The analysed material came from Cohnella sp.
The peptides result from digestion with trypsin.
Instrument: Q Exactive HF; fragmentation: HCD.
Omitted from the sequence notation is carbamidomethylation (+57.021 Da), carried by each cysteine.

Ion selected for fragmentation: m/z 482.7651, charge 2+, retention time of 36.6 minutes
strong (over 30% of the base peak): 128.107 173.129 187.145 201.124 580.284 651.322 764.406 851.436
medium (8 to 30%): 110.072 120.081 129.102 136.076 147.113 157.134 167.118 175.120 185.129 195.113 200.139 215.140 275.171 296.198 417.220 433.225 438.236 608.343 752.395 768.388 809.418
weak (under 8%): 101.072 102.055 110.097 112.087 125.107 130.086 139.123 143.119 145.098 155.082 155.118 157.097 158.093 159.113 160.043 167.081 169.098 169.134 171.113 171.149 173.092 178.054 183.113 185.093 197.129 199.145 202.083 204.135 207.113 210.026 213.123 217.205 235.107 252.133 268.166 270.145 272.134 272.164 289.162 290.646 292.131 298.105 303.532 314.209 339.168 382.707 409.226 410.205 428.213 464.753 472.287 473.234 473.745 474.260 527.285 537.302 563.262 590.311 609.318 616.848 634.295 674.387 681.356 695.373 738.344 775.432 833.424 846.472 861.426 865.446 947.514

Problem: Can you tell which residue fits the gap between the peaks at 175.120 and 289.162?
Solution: A gap of 114.042 fits asparagine (N), residue mass 114.043.

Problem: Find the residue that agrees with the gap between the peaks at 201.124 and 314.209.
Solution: The gap amounts to 113.085; the matching residue is leucine or isoleucine (L/I) at residue mass 113.084.

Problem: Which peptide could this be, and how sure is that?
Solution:
1. LSIAYQNR [confident, 99%]

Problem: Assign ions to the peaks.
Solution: 651.32: y5; 580.28: y4; 851.44: y7; 764.41: y6; 173.13: a2; 201.12: b2; 175.12: y1; 296.20: b3-H2O; 185.13: int. IA; 417.22: y3; 136.08: imm(Y); 157.13: int. IA-CO; 183.11: b2-H2O; 101.07: imm(Q); 289.16: y2; 314.21: b3; 833.42: y7-H2O; 382.71: y6^2+; 563.26: y4-NH3; 634.30: y5-NH3; 158.09: y1-NH3; 207.11: int. AY-CO; 272.13: y2-NH3; 112.09: imm(R-NH3); 290.65: y4^2+; 292.13: int. YQ; 235.11: int. AY

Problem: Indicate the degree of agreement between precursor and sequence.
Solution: Calculated m/z: 482.7642; error: +1.9 ppm.

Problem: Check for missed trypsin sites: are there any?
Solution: There are none.

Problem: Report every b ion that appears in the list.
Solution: b2 and b3.